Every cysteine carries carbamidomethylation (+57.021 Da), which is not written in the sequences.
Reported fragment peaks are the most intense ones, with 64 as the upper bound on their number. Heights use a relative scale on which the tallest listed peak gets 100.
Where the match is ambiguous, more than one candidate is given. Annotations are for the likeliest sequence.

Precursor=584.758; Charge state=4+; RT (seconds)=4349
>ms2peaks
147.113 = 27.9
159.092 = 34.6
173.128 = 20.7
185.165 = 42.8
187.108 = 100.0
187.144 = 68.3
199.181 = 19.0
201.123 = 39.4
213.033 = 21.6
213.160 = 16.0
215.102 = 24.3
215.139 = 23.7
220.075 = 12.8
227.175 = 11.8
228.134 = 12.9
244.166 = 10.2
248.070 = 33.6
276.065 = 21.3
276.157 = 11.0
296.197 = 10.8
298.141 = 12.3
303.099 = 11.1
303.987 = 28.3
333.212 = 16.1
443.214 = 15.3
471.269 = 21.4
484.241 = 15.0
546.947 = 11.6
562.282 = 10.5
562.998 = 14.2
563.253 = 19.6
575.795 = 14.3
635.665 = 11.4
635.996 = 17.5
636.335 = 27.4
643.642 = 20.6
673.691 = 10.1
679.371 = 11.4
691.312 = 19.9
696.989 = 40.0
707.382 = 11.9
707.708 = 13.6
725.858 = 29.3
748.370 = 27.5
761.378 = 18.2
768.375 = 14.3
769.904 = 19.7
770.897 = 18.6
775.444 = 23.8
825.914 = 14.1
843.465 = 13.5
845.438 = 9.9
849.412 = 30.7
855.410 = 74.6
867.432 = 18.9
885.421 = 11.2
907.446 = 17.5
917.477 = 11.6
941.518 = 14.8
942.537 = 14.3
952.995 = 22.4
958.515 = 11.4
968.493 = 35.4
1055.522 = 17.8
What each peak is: y(1) +K (147.11), y(3) +SV (333.21), y(5) +ND (562.28), y(6) +W (748.37), y(7) +H (885.42), y(7)²⁺ (443.21), y(12)²⁺ (725.86), y(12)³⁺ (484.24), y(14)²⁺ +SL (825.91), y(15)²⁺ +Y (907.45), y(16)³⁺ +D (643.64), y(17)³⁺ +C (696.99), y(18)⁴⁺ +C (563.00), b(2) +SC (248.07), a(2) (220.08), W immonium (159.09), y(18)⁴⁺ M+1 (563.25)
Proposed sequence: SCCDYSLHVDITHWNDSVK [confident, 99%]
Formula: C99H146N28O34S2
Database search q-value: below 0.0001
Observed mass: 2335.003 Da
Residues whose order the peaks leave open: S6-L7, H8-T12, N15-D16, S17-V18

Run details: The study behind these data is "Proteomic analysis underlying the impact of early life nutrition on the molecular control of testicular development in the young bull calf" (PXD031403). Organism(s): Bos taurus. The sample: material: testes parenchyma. The peptides come from proteins digested with trypsin. Instrument: Q Exactive (fragmentation by HCD).